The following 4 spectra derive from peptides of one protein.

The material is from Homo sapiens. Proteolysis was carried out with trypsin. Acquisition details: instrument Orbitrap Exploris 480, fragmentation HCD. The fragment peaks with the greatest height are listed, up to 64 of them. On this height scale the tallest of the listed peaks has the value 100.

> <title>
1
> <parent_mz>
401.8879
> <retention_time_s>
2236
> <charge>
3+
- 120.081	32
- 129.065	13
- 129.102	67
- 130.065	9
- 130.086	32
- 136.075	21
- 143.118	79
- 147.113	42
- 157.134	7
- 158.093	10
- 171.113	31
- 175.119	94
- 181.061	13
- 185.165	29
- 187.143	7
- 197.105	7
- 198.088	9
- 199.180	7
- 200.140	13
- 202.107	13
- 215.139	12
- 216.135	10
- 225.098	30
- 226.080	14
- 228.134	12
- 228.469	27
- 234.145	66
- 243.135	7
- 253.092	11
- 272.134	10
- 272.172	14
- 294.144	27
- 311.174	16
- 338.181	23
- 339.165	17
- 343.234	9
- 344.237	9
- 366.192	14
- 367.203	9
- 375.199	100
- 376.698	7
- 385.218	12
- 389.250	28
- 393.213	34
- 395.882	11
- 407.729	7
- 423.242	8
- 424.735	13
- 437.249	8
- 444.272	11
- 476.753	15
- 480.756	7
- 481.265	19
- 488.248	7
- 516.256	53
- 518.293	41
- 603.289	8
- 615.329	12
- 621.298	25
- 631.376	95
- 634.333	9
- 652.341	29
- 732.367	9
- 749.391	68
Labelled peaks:
147.11,y1 +K
234.15,y2 +S
652.34,y5 +FRD
749.39,y6 +P
375.20,y6 2+
424.74,y7 2+ +V
129.10,y1-H2O
130.09,y1-NH3
216.14,y2-H2O
488.25,y4-NH3
634.33,y5-H2O
732.37,y6-NH3
366.19,y6-H2O 2+
225.10,b2-H2O
226.08,b2-NH3
338.18,b3-H2O
339.17,b3-NH3
437.25,b4-H2O
476.75,b8-H2O 2+
395.88,precursor-H2O 3+
516.26,PFRD internal
603.29,PFRDS internal
120.08,imm. F
Match: QNLVPFRDSK
Confidence: 0.99
Other candidates: nothing close

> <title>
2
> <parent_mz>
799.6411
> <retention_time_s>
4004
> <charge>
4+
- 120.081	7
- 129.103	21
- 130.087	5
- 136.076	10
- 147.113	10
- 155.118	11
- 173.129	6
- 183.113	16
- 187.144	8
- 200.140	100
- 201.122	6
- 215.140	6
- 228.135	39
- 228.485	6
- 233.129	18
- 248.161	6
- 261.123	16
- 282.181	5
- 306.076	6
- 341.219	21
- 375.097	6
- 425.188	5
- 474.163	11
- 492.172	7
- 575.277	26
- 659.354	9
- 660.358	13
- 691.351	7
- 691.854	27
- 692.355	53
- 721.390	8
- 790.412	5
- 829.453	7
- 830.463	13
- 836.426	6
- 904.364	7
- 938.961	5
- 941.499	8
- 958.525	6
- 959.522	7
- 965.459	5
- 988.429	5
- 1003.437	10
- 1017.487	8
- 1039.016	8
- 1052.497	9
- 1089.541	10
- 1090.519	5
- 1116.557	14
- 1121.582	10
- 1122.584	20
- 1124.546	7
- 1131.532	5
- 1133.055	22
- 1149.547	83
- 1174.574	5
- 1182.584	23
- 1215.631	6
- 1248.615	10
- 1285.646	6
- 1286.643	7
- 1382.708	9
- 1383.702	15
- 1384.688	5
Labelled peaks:
147.11,y1 +K
721.39,y6
836.43,y7 +D
965.46,y8 +E
1052.50,y9 +S
1149.55,y10 +P
575.28,y10 2+
1248.62,y11 +V
938.96,y16 2+
1039.02,y18 2+ +SL
1089.54,y19 2+ +T
1133.06,y20 2+ +S
1182.58,y21 2+ +V
228.14,b2 +NL
341.22,b3 +L
129.10,y1-H2O
130.09,y1-NH3
1131.53,y10-H2O
1124.55,y20-NH3 2+
200.14,a2
173.13,LS-CO internal
183.11,LS-H2O internal
201.12,LS internal
306.08,SDC internal
Match: NLLSDCSVVSTSLEDKQQVPSEDSMEKVK
Confidence: 0.99
Other candidates: nothing close

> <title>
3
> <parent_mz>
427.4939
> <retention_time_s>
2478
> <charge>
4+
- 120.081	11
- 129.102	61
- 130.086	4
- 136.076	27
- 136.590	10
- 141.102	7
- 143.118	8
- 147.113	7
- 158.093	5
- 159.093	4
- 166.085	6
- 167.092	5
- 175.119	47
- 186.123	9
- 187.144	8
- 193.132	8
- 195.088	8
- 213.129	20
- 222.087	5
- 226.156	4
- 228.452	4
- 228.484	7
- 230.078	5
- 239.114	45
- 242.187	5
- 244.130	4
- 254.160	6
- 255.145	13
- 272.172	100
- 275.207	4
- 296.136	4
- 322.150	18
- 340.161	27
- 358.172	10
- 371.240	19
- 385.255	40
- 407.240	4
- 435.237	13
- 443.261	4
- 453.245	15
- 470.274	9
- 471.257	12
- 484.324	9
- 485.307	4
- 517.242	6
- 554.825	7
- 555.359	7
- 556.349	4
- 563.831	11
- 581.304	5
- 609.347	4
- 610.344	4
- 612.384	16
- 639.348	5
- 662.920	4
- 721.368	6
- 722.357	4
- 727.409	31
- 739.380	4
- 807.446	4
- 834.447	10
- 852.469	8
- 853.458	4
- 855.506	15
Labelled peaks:
175.12,y1 +R
272.17,y2 +P
136.59,y2 2+
385.26,y3 +L
193.13,y3 2+
555.36,y5 +GI
612.38,y6 +G
727.41,y7 +D
855.51,y8 +K
563.83,y11 2+ +GTI
239.11,b2 +TH
340.16,b3 +T
453.25,b4 +I
581.30,b5 +Q
739.38,b7 +GT
158.09,y1-NH3
254.16,y2-H2O
255.15,y2-NH3
554.83,y11-H2O 2+
322.15,b3-H2O
435.24,b4-H2O
721.37,b7-H2O
834.45,b8-H2O
230.08,DGG internal
242.19,IK internal
244.13,KD internal
358.17,KDGG internal
Match: THTIQGTIKDGGILPR
Confidence: 0.99
Other candidates: nothing close

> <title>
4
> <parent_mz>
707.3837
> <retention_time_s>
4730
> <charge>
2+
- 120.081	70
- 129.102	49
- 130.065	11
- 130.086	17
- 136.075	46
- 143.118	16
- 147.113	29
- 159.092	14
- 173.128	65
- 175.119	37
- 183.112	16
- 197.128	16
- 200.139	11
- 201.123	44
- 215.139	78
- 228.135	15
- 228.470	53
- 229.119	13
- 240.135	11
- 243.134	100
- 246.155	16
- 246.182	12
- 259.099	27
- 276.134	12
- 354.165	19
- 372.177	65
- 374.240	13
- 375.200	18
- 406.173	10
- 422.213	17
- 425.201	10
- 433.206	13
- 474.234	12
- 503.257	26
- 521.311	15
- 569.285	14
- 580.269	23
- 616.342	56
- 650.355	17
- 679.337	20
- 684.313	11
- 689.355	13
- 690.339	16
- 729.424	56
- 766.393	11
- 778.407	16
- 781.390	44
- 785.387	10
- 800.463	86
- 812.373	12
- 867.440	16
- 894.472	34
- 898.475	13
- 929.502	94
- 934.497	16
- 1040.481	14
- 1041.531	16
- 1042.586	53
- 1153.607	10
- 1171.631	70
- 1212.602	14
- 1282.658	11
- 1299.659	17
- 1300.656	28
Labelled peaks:
175.12,y1 +R
246.16,y2 +A
375.20,y3 +E
503.26,y4 +Q
616.34,y5 +L
729.42,y6 +L
800.46,y7 +A
929.50,y8 +E
1042.59,y9 +L
1171.63,y10 +E
243.13,b2 +IE
372.18,b3 +E
1153.61,y10-H2O
1282.66,y11-H2O
354.17,b3-H2O
215.14,a2
Match: IEELEALLQEAR
Confidence: 0.99
Other candidates: nothing close
Looks chimeric with: ISGNFLMEFQVK (2+, m/z 706.87): y1 147.11, b2 201.12, y2 246.18, y3 374.24, y4 521.31, y5 650.36, y6 781.39, y7 894.47, y10 1212.60

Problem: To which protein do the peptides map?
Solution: Kinesin-like protein KIF20A (KIF20A, O95235).

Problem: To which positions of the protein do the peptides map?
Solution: NLLSDCSVVSTSLEDKQQVPSEDSMEKVK (38-66), THTIQGTIKDGGILPR (167-182), QNLVPFRDSK (454-463), IEELEALLQEAR (648-659).

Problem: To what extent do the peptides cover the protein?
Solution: Of 890 residues, they cover 67 (8%).